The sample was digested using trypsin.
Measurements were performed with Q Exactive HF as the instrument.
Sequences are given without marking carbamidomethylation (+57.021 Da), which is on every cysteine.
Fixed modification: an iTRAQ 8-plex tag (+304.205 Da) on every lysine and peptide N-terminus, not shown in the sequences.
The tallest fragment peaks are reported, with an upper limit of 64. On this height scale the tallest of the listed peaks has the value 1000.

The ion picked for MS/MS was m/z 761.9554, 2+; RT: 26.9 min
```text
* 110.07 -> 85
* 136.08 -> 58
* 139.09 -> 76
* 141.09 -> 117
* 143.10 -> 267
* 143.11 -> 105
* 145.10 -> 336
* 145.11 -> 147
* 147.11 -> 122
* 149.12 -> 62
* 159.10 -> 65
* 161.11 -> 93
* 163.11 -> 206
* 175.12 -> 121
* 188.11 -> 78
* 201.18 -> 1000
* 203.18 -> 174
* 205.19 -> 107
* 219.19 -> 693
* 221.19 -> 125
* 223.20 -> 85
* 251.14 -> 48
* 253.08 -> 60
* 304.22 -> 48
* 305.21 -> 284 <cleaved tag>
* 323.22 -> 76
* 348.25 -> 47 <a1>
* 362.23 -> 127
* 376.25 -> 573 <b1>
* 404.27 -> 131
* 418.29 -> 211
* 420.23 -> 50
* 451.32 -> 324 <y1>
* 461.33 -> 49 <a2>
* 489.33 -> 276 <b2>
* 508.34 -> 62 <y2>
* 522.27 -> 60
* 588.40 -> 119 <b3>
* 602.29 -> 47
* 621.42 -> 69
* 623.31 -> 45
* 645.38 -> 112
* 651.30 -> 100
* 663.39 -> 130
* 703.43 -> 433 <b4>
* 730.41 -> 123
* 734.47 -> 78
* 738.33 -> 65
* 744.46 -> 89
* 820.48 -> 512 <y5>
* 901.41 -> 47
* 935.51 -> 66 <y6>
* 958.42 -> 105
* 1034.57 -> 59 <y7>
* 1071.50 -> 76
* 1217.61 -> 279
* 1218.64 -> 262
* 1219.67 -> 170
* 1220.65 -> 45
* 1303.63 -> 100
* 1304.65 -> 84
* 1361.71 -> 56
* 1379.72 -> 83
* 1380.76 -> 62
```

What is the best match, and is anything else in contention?
AIVDPNTGK, probability 99%

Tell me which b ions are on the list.
b1, b2, b3 and b4.

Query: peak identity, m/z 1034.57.
For m/z 1034.57, the assignment is y7: the last 7 residues (VDPNTGK), charge 1+.